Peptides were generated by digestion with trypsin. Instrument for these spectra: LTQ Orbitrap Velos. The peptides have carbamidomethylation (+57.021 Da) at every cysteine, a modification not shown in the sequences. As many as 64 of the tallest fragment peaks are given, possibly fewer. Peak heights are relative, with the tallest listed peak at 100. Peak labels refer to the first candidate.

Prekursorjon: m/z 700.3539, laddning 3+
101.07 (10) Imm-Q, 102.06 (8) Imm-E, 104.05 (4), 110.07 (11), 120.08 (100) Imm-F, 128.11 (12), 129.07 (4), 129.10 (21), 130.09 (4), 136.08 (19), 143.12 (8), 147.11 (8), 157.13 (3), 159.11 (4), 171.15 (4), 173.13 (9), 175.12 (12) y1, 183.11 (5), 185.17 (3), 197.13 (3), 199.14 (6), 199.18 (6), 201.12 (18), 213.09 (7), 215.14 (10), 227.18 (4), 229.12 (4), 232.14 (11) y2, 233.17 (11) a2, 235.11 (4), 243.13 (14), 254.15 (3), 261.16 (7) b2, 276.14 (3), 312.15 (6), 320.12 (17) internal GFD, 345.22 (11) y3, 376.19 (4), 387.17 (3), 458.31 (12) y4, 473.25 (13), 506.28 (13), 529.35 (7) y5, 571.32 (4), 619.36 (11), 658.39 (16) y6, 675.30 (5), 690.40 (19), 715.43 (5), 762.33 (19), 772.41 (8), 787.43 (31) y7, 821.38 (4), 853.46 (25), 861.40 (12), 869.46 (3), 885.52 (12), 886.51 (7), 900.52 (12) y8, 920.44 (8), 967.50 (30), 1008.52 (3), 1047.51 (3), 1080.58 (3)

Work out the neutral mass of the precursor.
The expression (m/z − 1.00728) × 3 evaluates to 2098.040 Da.

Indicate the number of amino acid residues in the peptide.
It contains 18 residues.

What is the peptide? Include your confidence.
1. FLQEGFDQSFIEEAILGR - 99%

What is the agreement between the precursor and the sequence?
The expected m/z is 700.3530, making the error +1.3 ppm.

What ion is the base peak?
The peak at m/z 120.08 is Imm-F: the immonium ion of phenylalanine.